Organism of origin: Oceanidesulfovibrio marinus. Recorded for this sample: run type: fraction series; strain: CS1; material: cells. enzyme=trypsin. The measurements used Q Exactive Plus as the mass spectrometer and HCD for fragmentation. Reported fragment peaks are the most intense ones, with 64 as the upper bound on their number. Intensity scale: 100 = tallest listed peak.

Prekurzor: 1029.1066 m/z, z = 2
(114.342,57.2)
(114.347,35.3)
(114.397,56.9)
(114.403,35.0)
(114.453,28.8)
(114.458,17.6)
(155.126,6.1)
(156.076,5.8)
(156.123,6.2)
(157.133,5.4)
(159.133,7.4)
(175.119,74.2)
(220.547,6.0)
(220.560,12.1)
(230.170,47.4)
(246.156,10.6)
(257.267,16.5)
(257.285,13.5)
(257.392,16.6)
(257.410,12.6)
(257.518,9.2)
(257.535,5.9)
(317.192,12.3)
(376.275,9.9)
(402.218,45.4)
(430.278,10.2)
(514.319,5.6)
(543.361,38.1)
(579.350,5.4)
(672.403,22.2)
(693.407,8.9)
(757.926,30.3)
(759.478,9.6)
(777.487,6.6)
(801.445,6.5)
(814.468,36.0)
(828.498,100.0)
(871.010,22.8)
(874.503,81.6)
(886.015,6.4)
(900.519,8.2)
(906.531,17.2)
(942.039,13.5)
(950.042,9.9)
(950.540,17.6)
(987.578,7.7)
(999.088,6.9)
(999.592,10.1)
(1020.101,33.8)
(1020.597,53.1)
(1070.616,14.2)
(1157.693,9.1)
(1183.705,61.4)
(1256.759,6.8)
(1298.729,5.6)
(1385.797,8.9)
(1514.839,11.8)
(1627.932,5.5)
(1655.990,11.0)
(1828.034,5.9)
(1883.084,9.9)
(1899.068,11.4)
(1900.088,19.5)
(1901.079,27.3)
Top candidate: [TMT6plex]-GDK[TMT6plex]DLGIVEEIIAAR
Probability: 0.99
Mods: a TMT 6/10/11-plex tag on the N-terminus and a TMT 6/10/11-plex tag on K3
Molecular formula: C85[13C]8H159N21[15N]2O28
Matched intensity: 64%
Bonds covered: 13 of 14
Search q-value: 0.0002
Protein: Tryptophan synthase beta chain (trpB, A0ABX6NHZ3)
Location: 384-398
Species: Oceanidesulfovibrio marinus
Neutral mass: 2056.199 Da
Residues the ladder does not order: G6-I7
Labelled peaks:
(114.342,57.2) [?]
(114.347,35.3) [?]
(114.397,56.9) [?]
(114.403,35.0) [?]
(114.453,28.8) [?]
(114.458,17.6) [?]
(155.126,6.1) [?]
(156.076,5.8) [?]
(156.123,6.2) [?]
(157.133,5.4) [?]
(159.133,7.4) [?]
(175.119,74.2) [y1]
(220.547,6.0) [?]
(220.560,12.1) [?]
(230.170,47.4) [whole tag]
(246.156,10.6) [y2]
(257.267,16.5) [?]
(257.285,13.5) [?]
(257.392,16.6) [?]
(257.410,12.6) [?]
(257.518,9.2) [?]
(257.535,5.9) [?]
(317.192,12.3) [y3]
(376.275,9.9) [?]
(402.218,45.4) [b2]
(430.278,10.2) [y4]
(514.319,5.6) [?]
(543.361,38.1) [y5]
(579.350,5.4) [b7^2+]
(672.403,22.2) [y6]
(693.407,8.9) [b9^2+]
(757.926,30.3) [b10^2+]
(759.478,9.6) [b3]
(777.487,6.6) [?]
(801.445,6.5) [y7]
(814.468,36.0) [b11^2+]
(828.498,100.0) [y13^2+]
(871.010,22.8) [b12^2+]
(874.503,81.6) [b4]
(886.015,6.4) [y14^2+]
(900.519,8.2) [y8]
(906.531,17.2) [b13^2+]
(942.039,13.5) [b14^2+]
(950.042,9.9) [?]
(950.540,17.6) [?]
(987.578,7.7) [b5]
(999.088,6.9) [?]
(999.592,10.1) [?]
(1020.101,33.8) [precursor-H2O^2+]
(1020.597,53.1) [precursor-NH3^2+]
(1070.616,14.2) [y10]
(1157.693,9.1) [b7]
(1183.705,61.4) [y11]
(1256.759,6.8) [b8]
(1298.729,5.6) [y12]
(1385.797,8.9) [b9]
(1514.839,11.8) [b10]
(1627.932,5.5) [b11]
(1655.990,11.0) [y13]
(1828.034,5.9) [?]
(1883.084,9.9) [b14]
(1899.068,11.4) [?]
(1900.088,19.5) [?]
(1901.079,27.3) [?]